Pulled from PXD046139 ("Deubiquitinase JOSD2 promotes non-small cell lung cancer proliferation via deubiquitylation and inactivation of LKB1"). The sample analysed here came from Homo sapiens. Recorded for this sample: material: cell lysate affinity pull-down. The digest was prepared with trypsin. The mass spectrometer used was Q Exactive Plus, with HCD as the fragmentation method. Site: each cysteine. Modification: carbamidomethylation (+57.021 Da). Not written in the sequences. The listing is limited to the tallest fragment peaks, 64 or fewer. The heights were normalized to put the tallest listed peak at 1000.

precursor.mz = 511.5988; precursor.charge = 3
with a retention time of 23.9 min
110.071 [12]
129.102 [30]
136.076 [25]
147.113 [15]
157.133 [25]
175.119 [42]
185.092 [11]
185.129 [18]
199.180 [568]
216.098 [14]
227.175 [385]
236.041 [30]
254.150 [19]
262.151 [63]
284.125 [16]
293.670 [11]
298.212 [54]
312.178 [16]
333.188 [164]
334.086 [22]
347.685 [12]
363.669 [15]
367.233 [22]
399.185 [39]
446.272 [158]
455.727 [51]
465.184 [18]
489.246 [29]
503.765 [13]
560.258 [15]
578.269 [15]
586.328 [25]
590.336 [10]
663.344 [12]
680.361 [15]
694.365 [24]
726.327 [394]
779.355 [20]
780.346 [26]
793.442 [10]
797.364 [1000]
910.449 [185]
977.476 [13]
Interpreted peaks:
  175.119 y1 +R
  312.178 y2 +H
  694.365 y6
  347.685 y6++
  977.476 y9 +PGE
  489.246 y9++
  216.098 b3 +GGT
  110.071 H immonium
Plausible peptides:
#1 GGTLGGIPGEPAVDHR, probability 0.90
Modified residues: none
Elemental formula: C65H105N21O22
Matched intensity: 4%
Backbone bonds with an ion: 5 of 15
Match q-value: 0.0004
Protein's organism: Homo sapiens
Measured neutral mass: 1531.775 Da
Order taken from the database: G1-T3, L4-I7, P8-E10, P11-D14